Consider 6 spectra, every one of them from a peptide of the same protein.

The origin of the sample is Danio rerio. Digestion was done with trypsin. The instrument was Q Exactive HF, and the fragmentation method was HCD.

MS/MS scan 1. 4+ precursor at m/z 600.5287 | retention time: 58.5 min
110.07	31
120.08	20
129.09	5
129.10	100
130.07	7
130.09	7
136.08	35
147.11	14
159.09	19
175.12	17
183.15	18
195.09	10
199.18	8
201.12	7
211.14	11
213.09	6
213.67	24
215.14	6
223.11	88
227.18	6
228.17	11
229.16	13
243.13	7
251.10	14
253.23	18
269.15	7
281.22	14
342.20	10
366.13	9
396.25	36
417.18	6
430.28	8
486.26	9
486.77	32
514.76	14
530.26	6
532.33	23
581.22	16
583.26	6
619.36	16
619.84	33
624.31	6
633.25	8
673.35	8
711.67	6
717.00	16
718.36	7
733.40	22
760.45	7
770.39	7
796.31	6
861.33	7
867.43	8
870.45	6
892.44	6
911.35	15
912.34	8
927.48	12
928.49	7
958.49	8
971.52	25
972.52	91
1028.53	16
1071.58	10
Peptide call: SYDYHGHWDPITGHNSPLFR (prob. 0.99)
Marked peaks:
110.07	31	H immonium
120.08	20	F immonium
129.09	5	none
129.10	100	none
130.07	7	none
130.09	7	none
136.08	35	Y immonium
147.11	14	none
159.09	19	W immonium
175.12	17	y1
183.15	18	internal-PI-CO
195.09	10	internal-HG
199.18	8	none
201.12	7	none
211.14	11	internal-PI
213.09	6	internal-DP
213.67	24	none
215.14	6	internal-IT
223.11	88	a2
227.18	6	none
228.17	11	none
229.16	13	none
243.13	7	none
251.10	14	b2
253.23	18	none
269.15	7	none
281.22	14	none
342.20	10	none
366.13	9	b3
396.25	36	none
417.18	6	none
430.28	8	none
486.26	9	none
486.77	32	none
514.76	14	y9 2+
530.26	6	none
532.33	23	y4
581.22	16	b9 2+
583.26	6	none
619.36	16	y5
619.84	33	y11 2+
624.31	6	y16 3+
633.25	8	none
673.35	8	none
711.67	6	none
717.00	16	y18 3+
718.36	7	none
733.40	22	y6
760.45	7	none
770.39	7	y13 2+
796.31	6	none
861.33	7	none
867.43	8	y15 2+
870.45	6	y7
892.44	6	none
911.35	15	none
912.34	8	none
927.48	12	y8
928.49	7	none
958.49	8	none
971.52	25	none
972.52	91	none
1028.53	16	y9
1071.58	10	none

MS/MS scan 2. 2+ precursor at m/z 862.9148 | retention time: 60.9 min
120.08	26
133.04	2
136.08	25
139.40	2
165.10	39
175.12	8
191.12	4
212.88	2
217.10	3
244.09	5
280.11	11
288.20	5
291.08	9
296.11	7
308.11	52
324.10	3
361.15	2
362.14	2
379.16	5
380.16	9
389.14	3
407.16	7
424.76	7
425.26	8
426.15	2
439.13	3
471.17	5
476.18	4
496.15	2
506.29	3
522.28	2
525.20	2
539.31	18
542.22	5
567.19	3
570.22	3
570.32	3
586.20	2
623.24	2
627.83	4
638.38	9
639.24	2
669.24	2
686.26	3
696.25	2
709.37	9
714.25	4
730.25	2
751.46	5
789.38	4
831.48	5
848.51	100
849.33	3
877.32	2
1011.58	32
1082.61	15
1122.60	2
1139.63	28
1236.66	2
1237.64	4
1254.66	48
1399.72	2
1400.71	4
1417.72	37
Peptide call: FC(+57.02)YN(+0.98)GAYPLVNHLR (prob. 0.99)
Marked peaks:
120.08	26	F immonium
133.04	2	C(cam) immonium
136.08	25	Y immonium
139.40	2	none
165.10	39	none
175.12	8	y1
191.12	4	none
212.88	2	none
217.10	3	none
244.09	5	internal-N(+0.98)GA
280.11	11	a2
288.20	5	y2
291.08	9	none
296.11	7	internal-C(+57.02)Y-CO
308.11	52	b2
324.10	3	internal-C(+57.02)Y
361.15	2	none
362.14	2	none
379.16	5	none
380.16	9	none
389.14	3	none
407.16	7	internal-YN(+0.98)GA
424.76	7	y7 2+
425.26	8	y3
426.15	2	none
439.13	3	internal-C(+57.02)YN(+0.98)
471.17	5	b3
476.18	4	none
496.15	2	internal-C(+57.02)YN(+0.98)G
506.29	3	y8 2+
522.28	2	y4-NH3
525.20	2	none
539.31	18	y4
542.22	5	none
567.19	3	none
570.22	3	none
570.32	3	y10 2+
586.20	2	b4
623.24	2	none
627.83	4	y11 2+
638.38	9	y5
639.24	2	none
669.24	2	none
686.26	3	a6
696.25	2	b6-H2O
709.37	9	y12 2+
714.25	4	b6
730.25	2	none
751.46	5	y6
789.38	4	y13 2+
831.48	5	y7-NH3
848.51	100	y7
849.33	3	a7
877.32	2	b7
1011.58	32	y8
1082.61	15	y9
1122.60	2	y10-NH3
1139.63	28	y10
1236.66	2	none
1237.64	4	y11-NH3
1254.66	48	y11
1399.72	2	none
1400.71	4	y12-NH3
1417.72	37	y12

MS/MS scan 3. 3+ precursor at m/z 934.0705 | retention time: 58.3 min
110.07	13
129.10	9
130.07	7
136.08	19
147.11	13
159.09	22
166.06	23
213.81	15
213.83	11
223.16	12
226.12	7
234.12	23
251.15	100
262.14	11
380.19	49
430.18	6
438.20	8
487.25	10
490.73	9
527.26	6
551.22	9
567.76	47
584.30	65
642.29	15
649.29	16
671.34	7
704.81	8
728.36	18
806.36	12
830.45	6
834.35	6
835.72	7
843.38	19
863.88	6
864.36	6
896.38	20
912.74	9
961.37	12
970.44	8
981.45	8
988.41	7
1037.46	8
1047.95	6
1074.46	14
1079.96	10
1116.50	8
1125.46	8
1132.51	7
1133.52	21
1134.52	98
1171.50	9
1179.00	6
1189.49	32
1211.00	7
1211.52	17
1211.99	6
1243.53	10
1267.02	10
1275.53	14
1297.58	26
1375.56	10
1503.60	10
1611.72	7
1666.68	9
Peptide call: LHEFDGM(+15.99)DIDWQYPGHN(+0.98)GSPPQDK (prob. 0.99)
Marked peaks:
110.07	13	H immonium
129.10	9	y1-H2O
130.07	7	none
136.08	19	Y immonium
147.11	13	y1
159.09	22	W immonium
166.06	23	none
213.81	15	none
213.83	11	none
223.16	12	a2
226.12	7	internal-PQ
234.12	23	none
251.15	100	b2
262.14	11	y2
380.19	49	b3
430.18	6	none
438.20	8	internal-PPQD
487.25	10	y4
490.73	9	y9 2+
527.26	6	b4
551.22	9	internal-PGHN(+0.98)GS
567.76	47	y11 2+
584.30	65	y5
642.29	15	b5
649.29	16	y12 2+
671.34	7	y6
704.81	8	y13-NH3 2+
728.36	18	y7
806.36	12	y14 2+
830.45	6	none
834.35	6	none
835.72	7	none
843.38	19	y8
863.88	6	y15 2+
864.36	6	none
896.38	20	y23 3+
912.74	9	precursor-CH4SO 3+
961.37	12	b8
970.44	8	none
981.45	8	none
988.41	7	none
1037.46	8	y10
1047.95	6	none
1074.46	14	b9
1079.96	10	y19 2+
1116.50	8	y11-H2O
1125.46	8	none
1132.51	7	none
1133.52	21	none
1134.52	98	y11
1171.50	9	none
1179.00	6	none
1189.49	32	b10
1211.00	7	y21 2+
1211.52	17	none
1211.99	6	none
1243.53	10	y22-CH4SO 2+
1267.02	10	y22-NH3 2+
1275.53	14	y22 2+
1297.58	26	y12
1375.56	10	b11
1503.60	10	b12
1611.72	7	y14
1666.68	9	b13

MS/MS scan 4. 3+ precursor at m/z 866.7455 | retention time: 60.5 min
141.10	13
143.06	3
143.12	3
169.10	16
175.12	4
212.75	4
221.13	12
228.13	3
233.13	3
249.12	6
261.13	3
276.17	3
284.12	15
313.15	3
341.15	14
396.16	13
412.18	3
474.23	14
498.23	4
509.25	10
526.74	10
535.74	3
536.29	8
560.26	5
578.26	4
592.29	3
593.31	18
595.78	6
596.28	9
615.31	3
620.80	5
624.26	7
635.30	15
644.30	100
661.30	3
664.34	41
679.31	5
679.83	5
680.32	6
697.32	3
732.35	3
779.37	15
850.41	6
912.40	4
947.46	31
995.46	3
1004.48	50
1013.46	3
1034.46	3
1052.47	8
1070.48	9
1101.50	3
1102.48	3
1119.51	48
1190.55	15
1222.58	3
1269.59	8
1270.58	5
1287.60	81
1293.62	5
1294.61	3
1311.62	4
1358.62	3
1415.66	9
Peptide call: TFM(+15.99)LSTSQTGLGAPAN(+0.98)GPADAGPYTR (prob. 0.99)
Marked peaks:
141.10	13	internal-AP-CO
143.06	3	none
143.12	3	none
169.10	16	internal-AP
175.12	4	y1
212.75	4	none
221.13	12	a2
228.13	3	internal-GLG
233.13	3	internal-M(+15.99)L-CO
249.12	6	b2
261.13	3	internal-M(+15.99)L
276.17	3	y2
284.12	15	internal-PAN(+0.98)
313.15	3	none
341.15	14	internal-PAN(+0.98)G
396.16	13	b3
412.18	3	internal-PADAG
474.23	14	y9 2+
498.23	4	none
509.25	10	b4
526.74	10	none
535.74	3	none
536.29	8	y4
560.26	5	y11 2+
578.26	4	b5-H2O
592.29	3	none
593.31	18	y5
595.78	6	y12 2+
596.28	9	b5
615.31	3	none
620.80	5	none
624.26	7	none
635.30	15	y13-H2O 2+
644.30	100	y13 2+
661.30	3	none
664.34	41	y6
679.31	5	b6-H2O
679.83	5	y14 2+
680.32	6	y14 2+ isotope
697.32	3	b6
732.35	3	none
779.37	15	y7
850.41	6	y8
912.40	4	none
947.46	31	y9
995.46	3	b9-H2O
1004.48	50	y10
1013.46	3	b9
1034.46	3	none
1052.47	8	b10-H2O
1070.48	9	b10
1101.50	3	y11-H2O
1102.48	3	y11-NH3
1119.51	48	y11
1190.55	15	y12
1222.58	3	b12-H2O
1269.59	8	y13-H2O
1270.58	5	y13-NH3
1287.60	81	y13
1293.62	5	b13-H2O
1294.61	3	b13-NH3
1311.62	4	b13
1358.62	3	y14
1415.66	9	y15

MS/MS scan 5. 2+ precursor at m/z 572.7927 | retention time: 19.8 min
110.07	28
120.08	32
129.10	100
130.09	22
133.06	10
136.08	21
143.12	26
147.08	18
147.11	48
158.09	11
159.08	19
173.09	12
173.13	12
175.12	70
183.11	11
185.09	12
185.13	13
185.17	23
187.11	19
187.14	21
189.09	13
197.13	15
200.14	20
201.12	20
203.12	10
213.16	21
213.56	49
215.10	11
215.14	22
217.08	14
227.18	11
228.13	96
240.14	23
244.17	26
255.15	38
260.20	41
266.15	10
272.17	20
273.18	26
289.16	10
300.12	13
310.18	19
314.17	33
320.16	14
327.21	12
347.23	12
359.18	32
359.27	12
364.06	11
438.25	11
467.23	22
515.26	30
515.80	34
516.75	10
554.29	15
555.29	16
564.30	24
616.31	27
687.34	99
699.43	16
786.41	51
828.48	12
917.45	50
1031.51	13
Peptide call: INMVATPENR (prob. 0.99)
Marked peaks:
110.07	28	none
120.08	32	none
129.10	100	none
130.09	22	none
133.06	10	none
136.08	21	none
143.12	26	none
147.08	18	none
147.11	48	none
158.09	11	y1-NH3
159.08	19	none
173.09	12	none
173.13	12	none
175.12	70	y1
183.11	11	none
185.09	12	none
185.13	13	none
185.17	23	none
187.11	19	none
187.14	21	none
189.09	13	none
197.13	15	none
200.14	20	a2
201.12	20	none
203.12	10	none
213.16	21	none
213.56	49	none
215.10	11	none
215.14	22	none
217.08	14	none
227.18	11	none
228.13	96	b2
240.14	23	none
244.17	26	none
255.15	38	none
260.20	41	none
266.15	10	none
272.17	20	none
273.18	26	none
289.16	10	y2
300.12	13	none
310.18	19	none
314.17	33	none
320.16	14	none
327.21	12	none
347.23	12	none
359.18	32	b3
359.27	12	none
364.06	11	none
438.25	11	none
467.23	22	none
515.26	30	y4
515.80	34	none
516.75	10	none
554.29	15	none
555.29	16	none
564.30	24	none
616.31	27	y5
687.34	99	y6
699.43	16	none
786.41	51	y7
828.48	12	none
917.45	50	y8
1031.51	13	y9

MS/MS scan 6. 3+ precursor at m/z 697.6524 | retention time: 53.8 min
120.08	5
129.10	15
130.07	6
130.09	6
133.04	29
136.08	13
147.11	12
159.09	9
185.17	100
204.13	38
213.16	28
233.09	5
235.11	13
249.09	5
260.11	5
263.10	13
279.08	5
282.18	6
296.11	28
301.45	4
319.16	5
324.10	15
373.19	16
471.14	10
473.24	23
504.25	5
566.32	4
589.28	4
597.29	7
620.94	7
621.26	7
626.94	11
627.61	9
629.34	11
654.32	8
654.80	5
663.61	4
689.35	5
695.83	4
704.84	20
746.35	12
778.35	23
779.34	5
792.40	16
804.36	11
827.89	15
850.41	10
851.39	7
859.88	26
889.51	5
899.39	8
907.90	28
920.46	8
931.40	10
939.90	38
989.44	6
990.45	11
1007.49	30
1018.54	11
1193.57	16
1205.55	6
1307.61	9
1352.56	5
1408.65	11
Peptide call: LVC(+57.02)YM(+15.99)TNWSQYRPGN(+0.98)GK (prob. 0.99)
Marked peaks:
120.08	5	none
129.10	15	y1-H2O
130.07	6	none
130.09	6	y1-NH3
133.04	29	C(cam) immonium
136.08	13	Y immonium
147.11	12	y1
159.09	9	W immonium
185.17	100	a2
204.13	38	y2
213.16	28	b2
233.09	5	none
235.11	13	none
249.09	5	internal-M(+15.99)T
260.11	5	internal-VC(+57.02)
263.10	13	none
279.08	5	none
282.18	6	none
296.11	28	internal-C(+57.02)Y-CO
301.45	4	none
319.16	5	y3
324.10	15	internal-C(+57.02)Y
373.19	16	b3
471.14	10	internal-C(+57.02)YM(+15.99)
473.24	23	y5
504.25	5	y9 2+
566.32	4	none
589.28	4	none
597.29	7	y10 2+
620.94	7	none
621.26	7	none
626.94	11	y15 3+
627.61	9	none
629.34	11	y6
654.32	8	y11 2+
654.80	5	none
663.61	4	none
689.35	5	none
695.83	4	y12-H2O 2+
704.84	20	y12 2+
746.35	12	y13-CH4SO 2+
778.35	23	y13 2+
779.34	5	none
792.40	16	y7
804.36	11	none
827.89	15	y14-CH4SO 2+
850.41	10	none
851.39	7	none
859.88	26	y14 2+
889.51	5	none
899.39	8	none
907.90	28	y15-CH4SO 2+
920.46	8	y8
931.40	10	none
939.90	38	y15 2+
989.44	6	y16 2+
990.45	11	none
1007.49	30	y9
1018.54	11	none
1193.57	16	y10
1205.55	6	none
1307.61	9	y11
1352.56	5	none
1408.65	11	y12

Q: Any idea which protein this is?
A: chitinase (chia.1, Q7ZVF1).

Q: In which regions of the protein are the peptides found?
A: LVCYMTNWSQYRPGNGK (24-40), INMVATPENR (108-117), LHEFDGMDIDWQYPGHNGSPPQDK (130-153), SYDYHGHWDPITGHNSPLFR (212-231), TFMLSTSQTGLGAPANGPADAGPYTR (271-296), FCYNGAYPLVNHLR (370-383).

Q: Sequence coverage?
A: 24%, that is 111 of 455 residues.